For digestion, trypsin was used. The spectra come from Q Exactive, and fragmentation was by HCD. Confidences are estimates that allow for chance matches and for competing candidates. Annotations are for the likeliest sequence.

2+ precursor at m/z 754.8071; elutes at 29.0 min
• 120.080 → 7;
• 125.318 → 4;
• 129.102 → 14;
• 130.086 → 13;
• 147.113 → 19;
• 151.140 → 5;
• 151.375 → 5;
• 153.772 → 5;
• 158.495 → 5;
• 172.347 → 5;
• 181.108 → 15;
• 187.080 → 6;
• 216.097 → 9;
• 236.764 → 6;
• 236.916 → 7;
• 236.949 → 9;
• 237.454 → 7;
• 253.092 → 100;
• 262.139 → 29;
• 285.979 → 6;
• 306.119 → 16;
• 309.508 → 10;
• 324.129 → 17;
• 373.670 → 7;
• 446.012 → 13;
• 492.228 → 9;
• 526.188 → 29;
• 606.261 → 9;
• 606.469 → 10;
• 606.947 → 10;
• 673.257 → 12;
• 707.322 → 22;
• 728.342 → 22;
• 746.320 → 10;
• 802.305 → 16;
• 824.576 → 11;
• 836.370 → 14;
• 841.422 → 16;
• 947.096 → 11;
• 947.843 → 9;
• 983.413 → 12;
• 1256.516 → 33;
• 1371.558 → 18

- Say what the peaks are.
  y1 147.113, y2 262.139, y4 492.228, y7 836.370, y11 1256.516, y12 1371.558, b2 253.092, b3 324.129, b5 526.188, b6 673.257, y1-H2O 129.102, y1-NH3 130.086, b3-H2O 306.119, imm F 120.080

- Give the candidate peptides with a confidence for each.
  {"HDASDFDTQTEDK": 0.99}